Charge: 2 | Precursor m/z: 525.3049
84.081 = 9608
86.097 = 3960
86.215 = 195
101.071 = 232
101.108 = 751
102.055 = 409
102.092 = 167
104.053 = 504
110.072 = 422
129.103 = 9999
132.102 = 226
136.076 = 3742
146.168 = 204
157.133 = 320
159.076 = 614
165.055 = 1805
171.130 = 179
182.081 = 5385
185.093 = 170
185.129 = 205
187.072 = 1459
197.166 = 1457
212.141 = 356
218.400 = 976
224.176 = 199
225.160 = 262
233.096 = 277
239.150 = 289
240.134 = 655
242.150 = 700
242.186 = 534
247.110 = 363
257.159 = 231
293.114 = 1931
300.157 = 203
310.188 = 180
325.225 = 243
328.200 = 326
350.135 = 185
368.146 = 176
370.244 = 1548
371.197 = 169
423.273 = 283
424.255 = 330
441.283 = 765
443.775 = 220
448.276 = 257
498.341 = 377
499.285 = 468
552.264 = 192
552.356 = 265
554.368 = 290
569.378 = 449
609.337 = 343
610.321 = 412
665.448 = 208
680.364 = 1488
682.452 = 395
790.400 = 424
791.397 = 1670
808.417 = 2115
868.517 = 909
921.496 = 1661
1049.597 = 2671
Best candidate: KIQKALGEY
P(correct): 99%
Chemical formula: C48H80N12O14
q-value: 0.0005
Protein's organism: Homo sapiens
Measured neutral mass: 1048.595 Da
Peak identities:
* 84.081 = imm K-NH3
* 182.081 = y1
* 86.097 = imm L/I
* 136.076 = imm Y
* 1049.597 = prec
* 808.417 = y7
* 293.114 = y2-H2O
* 791.397 = y7-NH3
* 921.496 = y8
* 370.244 = b3
* 680.364 = y6
* 187.072 = internal-GE
* 868.517 = b8
* 441.283 = internal-IQKA
* 101.108 = a1
* 242.150 = internal-IQ
* 159.076 = internal-GE-CO
* 242.186 = b2
* 569.378 = b5
* 790.400 = y7-H2O
* 102.055 = imm E
* 682.452 = b6
* 498.341 = b4
* 328.200 = internal-QKA
* 157.133 = internal-AL-CO
* 552.356 = b5-NH3
* 225.160 = b2-NH3
* 101.071 = imm Q
* 257.159 = internal-QK
* 185.129 = internal-AL
* 300.157 = internal-LGE
* 224.176 = b2-H2O
* 552.264 = y5
* 350.135 = y3-H2O
* 368.146 = y3

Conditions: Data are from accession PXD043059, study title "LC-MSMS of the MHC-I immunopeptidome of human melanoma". The biological material was derived from Homo sapiens. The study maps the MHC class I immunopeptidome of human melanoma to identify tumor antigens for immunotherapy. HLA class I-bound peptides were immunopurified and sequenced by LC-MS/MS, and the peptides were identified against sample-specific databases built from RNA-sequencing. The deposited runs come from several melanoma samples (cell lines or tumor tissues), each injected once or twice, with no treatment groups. Recorded for this sample: extract: MHC class I immunoprecipitated peptides. Prep note: protease digestion skipped. Acquired on orbitrap.